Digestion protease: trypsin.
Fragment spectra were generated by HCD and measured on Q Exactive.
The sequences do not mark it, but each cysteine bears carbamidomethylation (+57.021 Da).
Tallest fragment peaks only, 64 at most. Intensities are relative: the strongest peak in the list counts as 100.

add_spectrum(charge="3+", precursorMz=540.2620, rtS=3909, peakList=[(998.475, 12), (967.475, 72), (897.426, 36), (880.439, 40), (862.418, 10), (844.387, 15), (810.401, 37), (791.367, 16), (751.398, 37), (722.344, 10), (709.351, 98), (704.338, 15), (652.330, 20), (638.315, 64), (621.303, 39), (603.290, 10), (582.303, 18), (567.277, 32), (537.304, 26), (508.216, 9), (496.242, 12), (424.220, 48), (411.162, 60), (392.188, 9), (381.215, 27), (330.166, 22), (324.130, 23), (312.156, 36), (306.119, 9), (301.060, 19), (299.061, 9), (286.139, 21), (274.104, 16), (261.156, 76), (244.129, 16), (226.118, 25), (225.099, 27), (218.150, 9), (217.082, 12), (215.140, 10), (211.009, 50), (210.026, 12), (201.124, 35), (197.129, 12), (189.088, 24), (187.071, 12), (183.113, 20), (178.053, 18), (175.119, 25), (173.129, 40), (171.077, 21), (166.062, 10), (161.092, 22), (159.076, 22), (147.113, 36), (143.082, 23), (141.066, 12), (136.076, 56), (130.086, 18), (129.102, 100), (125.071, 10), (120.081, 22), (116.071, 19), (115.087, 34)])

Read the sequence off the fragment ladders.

For precursor m/z 540.2620 and charge 3+: neutral mass 1617.764 Da.

Reading the y ions from the C-terminus, with water plus a proton (19.018) as the start:
y1 147.113: +128.095 = K
y2 261.156: +114.043 = N
y3 424.220: +163.064 = Y
y4 537.304: +113.084 = L/I
y5 652.330: +115.026 = D
y6 709.351: +57.021 = G
y7 810.401: +101.050 = T
y8 897.426: +87.025 = S
y9 998.475: +101.049 = T
Interval from the last y ion to the full peptide (MH+): 620.30 = an unassigned stretch

b ions in order from the N-terminus, measured from a proton (1.007):
b? 187.071: +186.064 = a gap that could be W, or A + D, or E + G
b? 324.130: +137.059 = H
b? 411.162: +87.032 = S
b? 508.216: +97.054 = P
b? 621.303: +113.087 = L/I
b? 722.344: +101.041 = T

These steps get as far as [gap 186.064]HSPLTSTGDLYNK, leaving the gaps open. L is written for L/I.

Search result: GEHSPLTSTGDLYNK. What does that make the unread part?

186.064 Da is GE, whose residues add up to 186.064.
Whole peptide: calculated 1617.763 Da, measured 1617.764.

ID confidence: firm
Matched peaks: {"y1-H2O": 129.102, "y1-NH3": 130.086, "imm(Y)": 136.076, "y1": 147.113, "a2": 159.076, "TS-CO internal": 161.092, "TS-H2O internal": 171.077, "b2": 187.071, "TS internal": 189.088, "LT-H2O internal": 197.129, "LT internal": 215.140, "HS internal": 225.099, "y2-NH3": 244.129, "y2": 261.156, "TGD internal": 274.104, "GDL internal": 286.139, "b3-H2O": 306.119, "b3": 324.130, "b4": 411.162, "y3": 424.220, "b5": 508.216, "y4": 537.304, "b6-H2O": 603.290, "b6": 621.303, "y5": 652.330, "b7-H2O": 704.338, "y6": 709.351, "b7": 722.344, "b8-H2O": 791.367, "y7": 810.401, "y8": 897.426, "y9": 998.475}
Probably mixed in: ISEIAADYAK/2 at m/z 540.78, with b2 201.124, y2 218.150, b3 330.166, y3 381.215, y4 496.242, y5 567.277, y6 638.315, y7 751.398, y8 880.439, y9 967.475